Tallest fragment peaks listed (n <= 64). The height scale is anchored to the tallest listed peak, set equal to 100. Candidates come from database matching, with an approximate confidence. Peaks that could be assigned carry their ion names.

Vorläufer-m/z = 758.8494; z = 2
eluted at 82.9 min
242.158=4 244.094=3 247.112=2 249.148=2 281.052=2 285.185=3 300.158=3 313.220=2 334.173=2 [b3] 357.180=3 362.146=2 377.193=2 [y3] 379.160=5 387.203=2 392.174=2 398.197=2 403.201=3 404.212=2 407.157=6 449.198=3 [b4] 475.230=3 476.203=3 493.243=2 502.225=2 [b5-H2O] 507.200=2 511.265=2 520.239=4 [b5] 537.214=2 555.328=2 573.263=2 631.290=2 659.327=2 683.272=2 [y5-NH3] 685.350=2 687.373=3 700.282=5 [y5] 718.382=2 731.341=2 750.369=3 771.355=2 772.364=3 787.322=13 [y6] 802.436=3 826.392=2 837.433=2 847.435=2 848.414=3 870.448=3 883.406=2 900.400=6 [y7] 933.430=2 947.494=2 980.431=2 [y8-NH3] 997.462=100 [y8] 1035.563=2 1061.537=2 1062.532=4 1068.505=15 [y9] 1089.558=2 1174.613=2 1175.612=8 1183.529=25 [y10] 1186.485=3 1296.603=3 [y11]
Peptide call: GYIDAPLSYC[Carbamidomethyl]MAR - almost certain, 99%
PTMs: carbamidomethylation on C10
Molecular formula: C66H101N17O20S2
Theoretical neutral mass: 1515.6850 Da
Share of listed intensity explained: 59%
Observed mass: 1515.684 Da
Order taken from the database: G1-Y2, Y9-C10, M11-R13

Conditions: Sample species: Arabidopsis thaliana. Conditions of this sample: genotype: wild type; material: leaf; treatment: abscisic acid; time: 3 h; medium: soil; extract: persulfidated proteins (tag-switch, streptavidin enrichment). Proteins were digested with trypsin. Run on TripleTOF 5600.